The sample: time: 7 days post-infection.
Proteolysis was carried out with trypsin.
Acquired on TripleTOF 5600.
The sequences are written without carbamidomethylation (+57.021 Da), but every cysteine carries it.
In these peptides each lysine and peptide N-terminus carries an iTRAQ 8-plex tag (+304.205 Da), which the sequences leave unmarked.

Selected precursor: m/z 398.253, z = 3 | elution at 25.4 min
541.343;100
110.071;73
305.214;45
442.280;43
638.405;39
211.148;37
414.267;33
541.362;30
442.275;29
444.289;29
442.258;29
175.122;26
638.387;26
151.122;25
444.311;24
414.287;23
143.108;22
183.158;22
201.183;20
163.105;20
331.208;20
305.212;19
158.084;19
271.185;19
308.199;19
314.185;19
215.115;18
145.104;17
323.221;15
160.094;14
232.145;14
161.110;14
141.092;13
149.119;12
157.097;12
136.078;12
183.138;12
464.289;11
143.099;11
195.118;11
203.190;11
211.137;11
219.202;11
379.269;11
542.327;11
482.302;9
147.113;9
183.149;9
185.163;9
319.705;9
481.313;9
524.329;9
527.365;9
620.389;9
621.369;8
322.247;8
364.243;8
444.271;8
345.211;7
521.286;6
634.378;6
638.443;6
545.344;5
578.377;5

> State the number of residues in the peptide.
8 residues.

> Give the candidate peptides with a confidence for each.
HLPPLVGR
Reliability: very strong, 99%
Could also be: none

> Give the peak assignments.
175.122 [y1+]; 232.145 [y2+]; 331.208 [y3+]; 444.289 [y4+]; 541.343 [y5+]; 638.405 [y6+]; 319.705 [y6++]; 442.275 [b1+]; 481.313 [b6++]; 215.115 [y2-NH3+]; 314.185 [y3-NH3+]; 524.329 [y5-NH3+]; 621.369 [y6-NH3+]; 414.287 [a1+]; 527.365 [a2+]; 308.199 [internal-LPP]; 464.289 [internal-PPLVG]; 110.071 [immonium H]; 305.214 [cleaved tag]

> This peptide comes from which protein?
Sidoreflexin (SFXN3, A0ABI7WZG2), residues 224 to 231.

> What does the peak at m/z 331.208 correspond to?
The peak at m/z 331.208 belongs to y3+, i.e. the last 3 residues (VGR), charge 1+.

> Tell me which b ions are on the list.
b1 and b6.

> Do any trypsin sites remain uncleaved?
No missed sites.